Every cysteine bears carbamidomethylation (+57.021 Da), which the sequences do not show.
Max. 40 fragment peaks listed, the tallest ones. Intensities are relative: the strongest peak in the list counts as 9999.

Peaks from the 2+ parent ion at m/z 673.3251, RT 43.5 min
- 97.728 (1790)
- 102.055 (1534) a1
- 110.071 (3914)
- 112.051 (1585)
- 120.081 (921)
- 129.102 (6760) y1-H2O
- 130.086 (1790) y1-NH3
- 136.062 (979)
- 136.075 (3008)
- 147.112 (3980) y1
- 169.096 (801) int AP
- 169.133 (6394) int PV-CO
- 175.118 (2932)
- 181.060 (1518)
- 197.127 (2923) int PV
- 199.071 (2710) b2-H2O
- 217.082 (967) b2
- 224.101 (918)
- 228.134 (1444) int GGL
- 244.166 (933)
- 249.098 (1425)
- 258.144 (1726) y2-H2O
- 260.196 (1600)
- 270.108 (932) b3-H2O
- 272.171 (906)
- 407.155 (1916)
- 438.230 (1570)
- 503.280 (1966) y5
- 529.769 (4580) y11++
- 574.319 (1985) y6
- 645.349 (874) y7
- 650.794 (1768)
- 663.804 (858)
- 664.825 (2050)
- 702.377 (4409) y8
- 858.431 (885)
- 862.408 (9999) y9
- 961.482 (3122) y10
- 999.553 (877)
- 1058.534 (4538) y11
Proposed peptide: ESAPVCGAAGGLEK (confident)
Mods: only the fixed ones
Chemical formula: C55H92N16O21S
Theoretical neutral mass: 1344.6344 Da
Precursor error: +1.0 ppm
Share of listed intensity explained: 66%
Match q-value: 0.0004
From protein: Insulin receptor substrate 1 (Irs1, P35569)
Organism: Mus musculus

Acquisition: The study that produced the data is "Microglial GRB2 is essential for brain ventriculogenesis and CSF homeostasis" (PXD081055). Organism: Mus musculus. The protease here was trypsin. Instrument and fragmentation method: Q Exactive Plus, HCD.